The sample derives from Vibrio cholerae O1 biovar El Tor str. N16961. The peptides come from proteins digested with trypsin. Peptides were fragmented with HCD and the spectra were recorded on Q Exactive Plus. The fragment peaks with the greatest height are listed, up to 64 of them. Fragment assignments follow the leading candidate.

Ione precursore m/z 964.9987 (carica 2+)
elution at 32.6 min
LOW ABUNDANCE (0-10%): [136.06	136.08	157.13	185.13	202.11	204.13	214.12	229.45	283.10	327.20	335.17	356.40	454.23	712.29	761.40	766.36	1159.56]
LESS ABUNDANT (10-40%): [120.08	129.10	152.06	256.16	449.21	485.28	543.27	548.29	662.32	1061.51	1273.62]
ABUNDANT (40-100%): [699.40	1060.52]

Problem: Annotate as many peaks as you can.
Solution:
129.10 y1-H2O
157.13 a2
185.13 b2
204.13 y2
214.12 int(NV)
256.16 b3
327.20 b4
335.17 y3
449.21 y4
543.27 b6
548.29 y5
662.32 y6
761.40 y7
1060.52 y10
1159.56 y11
1273.62 y12

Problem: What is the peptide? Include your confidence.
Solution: ALAASELNVGNQVNVNMGK
Confidence in the match: near certain

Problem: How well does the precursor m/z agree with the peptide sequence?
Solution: Theoretical m/z 964.9966; mass error +2.2 ppm.

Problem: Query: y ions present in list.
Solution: y2, y3, y4, y5, y6, y7, y10, y11 and y12.